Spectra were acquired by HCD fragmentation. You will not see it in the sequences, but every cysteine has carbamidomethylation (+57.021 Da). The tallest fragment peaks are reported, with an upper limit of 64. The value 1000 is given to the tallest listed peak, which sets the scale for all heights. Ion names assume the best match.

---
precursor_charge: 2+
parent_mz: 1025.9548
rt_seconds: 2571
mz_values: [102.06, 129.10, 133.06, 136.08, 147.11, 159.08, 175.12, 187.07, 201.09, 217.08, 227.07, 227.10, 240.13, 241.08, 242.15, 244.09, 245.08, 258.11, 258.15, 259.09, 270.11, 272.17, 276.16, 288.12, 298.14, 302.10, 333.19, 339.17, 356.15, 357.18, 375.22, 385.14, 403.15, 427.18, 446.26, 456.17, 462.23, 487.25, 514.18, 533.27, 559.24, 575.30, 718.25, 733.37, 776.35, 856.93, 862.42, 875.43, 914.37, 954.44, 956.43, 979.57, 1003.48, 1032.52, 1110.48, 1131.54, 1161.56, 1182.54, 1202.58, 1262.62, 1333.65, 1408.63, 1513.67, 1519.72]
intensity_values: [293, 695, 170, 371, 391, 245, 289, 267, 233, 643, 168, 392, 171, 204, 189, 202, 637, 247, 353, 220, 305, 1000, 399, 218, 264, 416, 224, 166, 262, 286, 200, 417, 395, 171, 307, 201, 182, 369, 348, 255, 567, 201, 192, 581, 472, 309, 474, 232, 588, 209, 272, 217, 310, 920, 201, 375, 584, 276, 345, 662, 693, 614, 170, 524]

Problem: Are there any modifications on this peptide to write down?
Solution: No, there is none to report.

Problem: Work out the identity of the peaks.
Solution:
m/z 147.11: y1 +K
m/z 276.16: y2 +E
m/z 375.22: y3 +V
m/z 446.26: y4 +A
m/z 575.30: y5 +E
m/z 733.37: y7 +GT
m/z 862.42: y8 +E
m/z 1032.52: y10 +GL
m/z 1161.56: y11 +E
m/z 1262.62: y12 +T
m/z 1333.65: y13 +A
m/z 1519.72: y15 +GE
m/z 245.08: b2 +DE
m/z 302.10: b3 +G
m/z 403.15: b4 +T
m/z 718.25: b7 +EGE
m/z 129.10: y1-H2O
m/z 258.15: y2-H2O
m/z 227.07: b2-H2O
m/z 385.14: b4-H2O
m/z 514.18: b5-H2O
m/z 217.08: a2
m/z 159.08: internal GT
m/z 187.07: internal EG
m/z 201.09: internal EA
m/z 258.11: internal GEA
m/z 270.11: internal EGT-H2O
m/z 288.12: internal EGT
m/z 357.18: internal GLEG
m/z 102.06: imm E

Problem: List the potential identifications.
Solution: DEGTEGEATEGLEGTEAVEK
Posterior probability: 0.99
Not ruled out: none in contention

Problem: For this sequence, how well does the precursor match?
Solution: The mass error is +4.3 ppm, as the calculated m/z is 1025.9504.

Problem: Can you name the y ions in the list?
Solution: y1, y2, y3, y4, y5, y7, y8, y10, y11, y12, y13 and y15.

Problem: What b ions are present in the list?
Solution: b2, b3, b4 and b7.